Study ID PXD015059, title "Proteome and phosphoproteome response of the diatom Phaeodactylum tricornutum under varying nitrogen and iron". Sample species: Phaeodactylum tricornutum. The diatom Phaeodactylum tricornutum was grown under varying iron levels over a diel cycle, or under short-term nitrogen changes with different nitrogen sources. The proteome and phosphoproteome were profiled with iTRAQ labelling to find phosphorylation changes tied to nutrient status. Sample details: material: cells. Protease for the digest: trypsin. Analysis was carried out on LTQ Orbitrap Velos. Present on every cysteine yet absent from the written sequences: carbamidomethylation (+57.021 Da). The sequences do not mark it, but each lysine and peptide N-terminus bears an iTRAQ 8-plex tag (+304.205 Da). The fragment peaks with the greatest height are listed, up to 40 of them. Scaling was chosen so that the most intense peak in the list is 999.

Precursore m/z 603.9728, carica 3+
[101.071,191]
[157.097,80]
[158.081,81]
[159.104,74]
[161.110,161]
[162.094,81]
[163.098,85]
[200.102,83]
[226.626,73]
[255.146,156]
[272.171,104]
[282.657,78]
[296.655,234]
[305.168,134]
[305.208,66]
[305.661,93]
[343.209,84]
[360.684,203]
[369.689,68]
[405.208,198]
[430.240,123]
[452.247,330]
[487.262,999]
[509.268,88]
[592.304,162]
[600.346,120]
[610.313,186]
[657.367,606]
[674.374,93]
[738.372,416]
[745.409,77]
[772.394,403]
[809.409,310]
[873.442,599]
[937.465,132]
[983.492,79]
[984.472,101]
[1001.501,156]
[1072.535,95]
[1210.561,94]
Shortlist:
#1 M[+15.9949]GTQAQTDGIGSAPR	0.99
Monoisotopic mass: 1808.8994 Da
Precursor error: -1.5 ppm
Intensity explained: 77%
Bonds covered: 13 of 14
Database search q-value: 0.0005
Source protein: Coatomer subunit alpha (PHATRDRAFT_21929, B7G4Z7)
Protein positions: 373-387
Protein's organism: Phaeodactylum tricornutum
Neutral mass: 1808.897 Da
Fragment ions: y2 (272.171), y3 (343.209), y4 (430.240), y5 (487.262), y6 (600.346), y7 (657.367), y8 (772.394), y9 (873.442), y10 (1001.501), y11 (1072.535), b1 (452.247), b2 (509.268), b3 (610.313), b4 (738.372), b5 (809.409), b6 (937.465), b9 (1210.561), y2-NH3 (255.146), y10-H2O (983.492), y10-NH3 (984.472), b3-H2O (592.304), b4-CH4SO (674.374), b5-CH4SO (745.409), int QA (200.102), imm Q (101.071)